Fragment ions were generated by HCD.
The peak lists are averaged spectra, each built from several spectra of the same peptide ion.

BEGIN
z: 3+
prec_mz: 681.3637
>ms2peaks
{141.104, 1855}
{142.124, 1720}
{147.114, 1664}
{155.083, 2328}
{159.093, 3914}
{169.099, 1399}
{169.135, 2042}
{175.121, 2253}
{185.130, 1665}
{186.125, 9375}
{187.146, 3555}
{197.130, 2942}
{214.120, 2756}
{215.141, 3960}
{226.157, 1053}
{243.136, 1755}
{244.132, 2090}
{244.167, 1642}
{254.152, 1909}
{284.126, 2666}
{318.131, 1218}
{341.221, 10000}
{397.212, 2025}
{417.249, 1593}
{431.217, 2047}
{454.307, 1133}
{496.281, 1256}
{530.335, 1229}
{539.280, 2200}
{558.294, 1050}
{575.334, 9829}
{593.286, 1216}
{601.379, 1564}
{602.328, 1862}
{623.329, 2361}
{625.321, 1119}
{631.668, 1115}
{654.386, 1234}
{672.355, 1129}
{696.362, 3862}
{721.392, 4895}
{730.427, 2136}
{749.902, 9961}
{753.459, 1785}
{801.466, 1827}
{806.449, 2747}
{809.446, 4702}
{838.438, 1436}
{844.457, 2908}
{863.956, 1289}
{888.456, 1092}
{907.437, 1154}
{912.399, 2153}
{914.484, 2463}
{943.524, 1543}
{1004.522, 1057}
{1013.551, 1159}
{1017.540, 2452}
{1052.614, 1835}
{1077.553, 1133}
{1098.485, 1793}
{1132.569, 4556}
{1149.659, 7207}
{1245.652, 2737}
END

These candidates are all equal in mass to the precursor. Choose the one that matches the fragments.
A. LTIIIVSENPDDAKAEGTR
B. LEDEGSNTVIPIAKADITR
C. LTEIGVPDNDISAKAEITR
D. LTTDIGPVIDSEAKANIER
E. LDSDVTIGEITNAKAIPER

Answer: D
Counting the matched b and y ions gives 3 for A, 3 for B, 3 for C, 16 for D and 3 for E.

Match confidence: confident, 99%
Annotation:
mz,ion
175.121,y1
417.249,y3
602.328,y5
730.427,y6
801.466,y7
1017.540,y9
1132.569,y10
1245.652,y11
623.329,y11++
721.392,y13++
749.902,y14++
806.449,y15++
863.956,y16++
914.484,y17++
215.141,b2
431.217,b4
197.130,b2-H2O
187.146,a2
254.152,int(GPV)
318.131,int(TTD)